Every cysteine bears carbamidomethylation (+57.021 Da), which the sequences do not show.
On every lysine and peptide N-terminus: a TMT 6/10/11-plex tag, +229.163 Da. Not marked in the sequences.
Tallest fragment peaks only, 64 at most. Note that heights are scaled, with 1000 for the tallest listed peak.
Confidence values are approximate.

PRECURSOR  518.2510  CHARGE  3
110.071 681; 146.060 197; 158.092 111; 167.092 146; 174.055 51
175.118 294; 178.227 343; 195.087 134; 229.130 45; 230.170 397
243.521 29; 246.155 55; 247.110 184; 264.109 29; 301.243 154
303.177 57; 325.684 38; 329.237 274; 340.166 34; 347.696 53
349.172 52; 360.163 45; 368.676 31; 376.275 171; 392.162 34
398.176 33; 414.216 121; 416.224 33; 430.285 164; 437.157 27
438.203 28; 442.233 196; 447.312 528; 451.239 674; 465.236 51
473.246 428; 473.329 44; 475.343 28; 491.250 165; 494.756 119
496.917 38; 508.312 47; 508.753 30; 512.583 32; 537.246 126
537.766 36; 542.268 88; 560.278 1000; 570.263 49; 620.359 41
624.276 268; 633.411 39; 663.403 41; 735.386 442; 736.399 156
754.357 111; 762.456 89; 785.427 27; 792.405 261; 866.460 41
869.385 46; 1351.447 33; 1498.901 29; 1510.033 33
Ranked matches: {"VTW[Trp->Kynurenin]DGHSGSM[Oxidation]AR": "90%"}
Modifications: oxidation to kynurenine on W3 and oxidation on M10
Molecular formula: C61[13C]4H102N19[15N]O22S
Calculated mass: 1551.7303 Da
Precursor mass error: +0.6 ppm
Explained intensity: 54%
Bonds covered: 9 of 11
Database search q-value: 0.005
Source protein: Splicing factor 3A subunit 1 (Sf3a1, D3ZQM0)
Taxon: Rattus norvegicus
Residues whose order the peaks leave open: G8-M10
Fragment annotation: 110.071 -> Imm-H; 158.092 -> y1-NH3; 175.118 -> y1; 229.130 -> y2-NH3; 230.170 -> tag ion; 246.155 -> y2; 301.243 -> a1; 329.237 -> b1; 416.224 -> y4-CH4SO; 430.285 -> b2; 465.236 -> b6^2+; 473.246 -> y5-CH4SO; 496.917 -> precursor-CH4SO^3+; 508.753 -> b7^2+; 537.246 -> y5; 560.278 -> y6-CH4SO; 620.359 -> b3; 624.276 -> y6; 735.386 -> b4; 754.357 -> y8-CH4SO; 792.405 -> b5; 869.385 -> y9-CH4SO

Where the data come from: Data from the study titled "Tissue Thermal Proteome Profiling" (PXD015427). The sample under study is from Rattus norvegicus. The protein sample was treated with trypsin for digestion. The fragmentation method was HCD, and the measurements were made on Q Exactive.